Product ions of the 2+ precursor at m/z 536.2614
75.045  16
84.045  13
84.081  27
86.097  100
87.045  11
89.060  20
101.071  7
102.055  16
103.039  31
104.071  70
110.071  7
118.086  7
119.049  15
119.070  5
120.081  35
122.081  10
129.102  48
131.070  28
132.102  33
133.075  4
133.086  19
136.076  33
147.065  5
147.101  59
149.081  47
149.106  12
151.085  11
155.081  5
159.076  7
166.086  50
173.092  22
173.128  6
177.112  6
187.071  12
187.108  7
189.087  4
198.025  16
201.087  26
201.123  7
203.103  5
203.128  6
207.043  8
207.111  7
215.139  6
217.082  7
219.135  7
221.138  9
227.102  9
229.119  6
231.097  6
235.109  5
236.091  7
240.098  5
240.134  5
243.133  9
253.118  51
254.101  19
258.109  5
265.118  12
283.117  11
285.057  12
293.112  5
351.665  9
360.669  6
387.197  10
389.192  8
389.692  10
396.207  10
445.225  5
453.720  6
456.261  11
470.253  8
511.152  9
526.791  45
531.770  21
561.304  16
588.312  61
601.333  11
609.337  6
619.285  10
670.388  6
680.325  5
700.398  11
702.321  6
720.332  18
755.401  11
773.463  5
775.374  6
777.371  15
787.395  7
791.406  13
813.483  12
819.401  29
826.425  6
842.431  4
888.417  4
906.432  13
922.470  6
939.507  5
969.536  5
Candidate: TDRVM(ox)TVSF, probability 0.99
Precursor mass error: +1.5 ppm
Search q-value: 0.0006
Neutral mass: 1070.508 Da
Residues the ladder does not order: T1-D2, R3-M5
Fragment annotation:
253.118,y2
166.086,y1
120.081,imm F
819.401,b7
720.332,b6
791.406,a7
906.432,b8
755.401,b7-64
619.285,b5
351.665,b6-18(2+)
217.082,b2
702.321,b6-18
360.669,b6(2+)
453.720,b8(2+)
235.109,y2-18
189.087,a2
842.431,b8-64
888.417,b8-18

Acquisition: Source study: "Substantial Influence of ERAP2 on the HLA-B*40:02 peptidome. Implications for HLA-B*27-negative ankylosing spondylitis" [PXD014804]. Source organism: Homo sapiens. Conditions of this sample: strain: HMy2.C1R transfected with HLA-B*40:02; material: B lymphoblastoid cells; extract: HLA class I-bound peptides (W6/32 immunoaffinity, acid elution). Protease: none. Which instrument and fragmentation? Q Exactive and HCD.